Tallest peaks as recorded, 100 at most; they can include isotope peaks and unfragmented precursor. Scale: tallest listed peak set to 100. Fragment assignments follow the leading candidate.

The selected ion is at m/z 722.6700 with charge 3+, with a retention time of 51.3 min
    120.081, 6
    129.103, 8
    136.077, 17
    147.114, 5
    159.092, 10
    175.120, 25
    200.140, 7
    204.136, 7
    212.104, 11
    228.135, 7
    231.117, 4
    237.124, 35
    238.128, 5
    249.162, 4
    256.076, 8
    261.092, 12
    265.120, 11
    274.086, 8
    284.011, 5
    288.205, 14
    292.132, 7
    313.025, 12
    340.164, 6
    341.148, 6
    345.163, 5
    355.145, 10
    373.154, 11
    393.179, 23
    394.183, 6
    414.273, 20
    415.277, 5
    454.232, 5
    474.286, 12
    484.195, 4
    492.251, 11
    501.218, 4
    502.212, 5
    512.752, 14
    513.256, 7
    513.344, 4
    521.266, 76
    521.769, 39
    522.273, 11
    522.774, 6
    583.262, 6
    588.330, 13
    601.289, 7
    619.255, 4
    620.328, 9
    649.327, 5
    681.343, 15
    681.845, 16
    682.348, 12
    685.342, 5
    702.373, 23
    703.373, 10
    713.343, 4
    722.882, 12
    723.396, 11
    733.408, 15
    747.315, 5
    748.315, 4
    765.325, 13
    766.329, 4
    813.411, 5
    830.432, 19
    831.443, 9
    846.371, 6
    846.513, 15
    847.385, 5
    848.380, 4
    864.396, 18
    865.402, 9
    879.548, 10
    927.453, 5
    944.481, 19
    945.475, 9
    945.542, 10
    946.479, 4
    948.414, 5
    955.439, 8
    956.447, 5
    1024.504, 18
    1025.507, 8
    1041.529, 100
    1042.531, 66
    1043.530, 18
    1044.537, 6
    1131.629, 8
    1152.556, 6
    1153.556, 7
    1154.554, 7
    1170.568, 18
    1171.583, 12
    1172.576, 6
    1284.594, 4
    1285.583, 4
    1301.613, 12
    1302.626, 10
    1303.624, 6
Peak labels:
136.077	imm(Y)
159.092	imm(W)
175.120	y1
200.140	QV-CO internal
212.104	PN internal
228.135	QV internal
231.117	VM internal
237.124	a2
238.128	a2 isotope
261.092	ME internal
265.120	b2
288.205	y2
292.132	YQ internal
340.164	PNQ internal
341.148	EPN internal
345.163	NVM internal
393.179	b3
394.183	b3 isotope
474.286	y3
492.251	b4
502.212	QVC[Carbamidomethyl]N internal
512.752	y8-NH3^2
513.256	y8-NH3^2 isotope
521.266	y8^2
521.769	y8^2 isotope
522.273	y8^2 2nd isotope
522.774	y8^2 3rd isotope
588.330	y4
685.342	y5-NH3
702.373	y5
703.373	y5 isotope
813.411	y6-NH3
830.432	y6
831.443	y6 isotope
847.385	b7-H2O
927.453	y7-NH3
944.481	y7
1024.504	y8-NH3
1025.507	y8-NH3 isotope
1041.529	y8
1042.531	y8 isotope
1043.530	y8 2nd isotope
1044.537	y8 3rd isotope
1152.556	y9-H2O
1153.556	y9-NH3
1154.554	y9-NH3 isotope
1170.568	y9
1284.594	y10-NH3
1301.613	y10
1302.626	y10 isotope
1303.624	y10 2nd isotope
Assignment: TYQVC[Carbamidomethyl]NVMEPNQNNWLR (99%)
Mods: carbamidomethylation on C5; Elemental formula: C92H140N28O29S2; Calculated monoisotopic mass: 2164.9782 Da; Cleavages seen: 13 of 16; Protein: Ephrin type-A receptor 6 (EPHA6, Q9UF33)

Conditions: Organism: Homo sapiens. Acquired with HCD fragmentation.